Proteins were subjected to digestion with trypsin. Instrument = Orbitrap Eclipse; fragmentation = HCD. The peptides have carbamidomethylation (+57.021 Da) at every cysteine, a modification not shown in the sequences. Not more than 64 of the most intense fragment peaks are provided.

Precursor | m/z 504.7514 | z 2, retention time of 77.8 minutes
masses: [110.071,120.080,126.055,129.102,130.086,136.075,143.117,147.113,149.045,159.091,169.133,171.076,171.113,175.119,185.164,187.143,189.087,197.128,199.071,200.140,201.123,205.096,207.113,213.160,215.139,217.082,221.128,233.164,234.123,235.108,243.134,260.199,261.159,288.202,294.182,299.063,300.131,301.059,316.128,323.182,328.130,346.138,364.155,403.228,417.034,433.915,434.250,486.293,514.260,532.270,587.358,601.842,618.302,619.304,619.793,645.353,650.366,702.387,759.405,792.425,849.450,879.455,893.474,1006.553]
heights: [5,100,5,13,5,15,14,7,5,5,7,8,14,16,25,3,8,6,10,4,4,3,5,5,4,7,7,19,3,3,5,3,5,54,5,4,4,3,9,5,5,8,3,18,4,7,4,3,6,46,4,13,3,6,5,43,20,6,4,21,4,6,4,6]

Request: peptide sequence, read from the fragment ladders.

Charge 2+ and m/z 504.7514 put the neutral mass of the precursor at 1007.488 Da.

y ladder as read from the C-terminus, with water plus a proton (19.018) as the base:
y1 175.119: +156.101 = R
y2 288.202: +113.083 = L/I
y3 403.228: +115.026 = D
y4 532.270: +129.042 = E
y5 645.353: +113.083 = L/I
y6 792.425: +147.072 = F
y7 879.455: +87.030 = S
Difference between MH+ and the last y ion: 129.04 = E

ESFLEDIR matches; calculated mass 1007.492 Da. These steps cannot tell L from I.

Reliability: high
Peak identities:
mz,ion
120.080,imm. F
175.119,y1
189.087,a2
199.071,b2-18
207.113,internal SF-28
215.139,internal LE-28
217.082,b2
233.164,internal FL-28
235.108,internal SF
243.134,internal LE
261.159,internal FL
288.202,y2
323.182,y5^2
346.138,b3-18
403.228,y3
514.260,y4-18
532.270,y4
645.353,y5
792.425,y6
879.455,y7